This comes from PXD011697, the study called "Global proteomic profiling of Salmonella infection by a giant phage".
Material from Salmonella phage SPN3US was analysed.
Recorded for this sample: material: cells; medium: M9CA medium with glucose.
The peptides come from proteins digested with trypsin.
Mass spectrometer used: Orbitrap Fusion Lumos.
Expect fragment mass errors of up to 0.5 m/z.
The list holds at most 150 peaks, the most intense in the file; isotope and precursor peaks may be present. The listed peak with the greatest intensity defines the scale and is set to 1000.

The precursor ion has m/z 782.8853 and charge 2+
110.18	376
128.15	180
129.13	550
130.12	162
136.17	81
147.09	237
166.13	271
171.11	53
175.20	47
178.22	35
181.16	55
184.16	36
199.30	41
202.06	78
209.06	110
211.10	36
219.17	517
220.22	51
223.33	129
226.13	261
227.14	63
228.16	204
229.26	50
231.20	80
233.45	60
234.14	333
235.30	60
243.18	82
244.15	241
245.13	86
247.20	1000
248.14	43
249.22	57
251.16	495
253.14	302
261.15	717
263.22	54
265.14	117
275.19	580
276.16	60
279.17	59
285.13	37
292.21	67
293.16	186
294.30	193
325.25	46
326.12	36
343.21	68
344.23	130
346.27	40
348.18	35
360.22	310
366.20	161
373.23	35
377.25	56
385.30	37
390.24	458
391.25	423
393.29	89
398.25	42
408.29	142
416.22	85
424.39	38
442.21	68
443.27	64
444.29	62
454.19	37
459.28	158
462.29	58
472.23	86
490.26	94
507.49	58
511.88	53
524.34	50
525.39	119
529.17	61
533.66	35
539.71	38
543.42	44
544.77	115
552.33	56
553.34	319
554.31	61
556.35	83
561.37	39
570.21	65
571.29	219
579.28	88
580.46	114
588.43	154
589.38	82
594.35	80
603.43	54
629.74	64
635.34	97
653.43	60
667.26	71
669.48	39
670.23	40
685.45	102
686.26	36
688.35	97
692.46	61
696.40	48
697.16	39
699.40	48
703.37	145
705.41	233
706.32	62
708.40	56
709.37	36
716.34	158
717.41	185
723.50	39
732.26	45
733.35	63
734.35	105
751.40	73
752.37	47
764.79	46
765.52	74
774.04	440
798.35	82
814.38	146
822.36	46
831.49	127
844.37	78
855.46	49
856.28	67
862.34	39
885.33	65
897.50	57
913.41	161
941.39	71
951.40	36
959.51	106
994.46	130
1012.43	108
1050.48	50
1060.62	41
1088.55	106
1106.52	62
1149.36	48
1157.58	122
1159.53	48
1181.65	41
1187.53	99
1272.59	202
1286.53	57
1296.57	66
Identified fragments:
y1 +K 147.09
y2 +N 261.15
y3 +V 360.22
y4 +V 459.28
y5 +E 588.43
y6 +D 703.37
y7 +K 831.49
y7++ 416.22
y8 +Y 994.46
y9 +Y 1157.58
y9++ 579.28
y10 +D 1272.59
y11++ +H 705.41
b2 +(ac)-LH 293.16
b3 +D 408.29
b4 +Y 571.29
b5 +Y 734.35
b6 +K 862.34
b8 +DE 1106.52
y1-H2O 129.13
y2-H2O 243.18
y2-NH3 244.15
y4-NH3 442.21
y7-NH3 814.38
b2-H2O 275.19
b3-H2O 390.24
b5-H2O 716.34
b6-H2O 844.37
b7-H2O 959.51
b8-H2O 1088.55
b9-H2O 1187.53
b10-H2O 1286.53
a1 128.15
a2 265.14
parent-H2O++ 774.04
imm(H) 110.18
imm(Y) 136.17
Best match: (ac)-LHDYYKDEVVNK
Confidence in the match: 85%
Lower-ranked matches: none close
Modified residues: acetylation on the N-terminus | Theoretical neutral mass: 1563.7569 Da | Intensity explained: 40% | Measured neutral mass: 1563.756 Da | Order taken from the database: none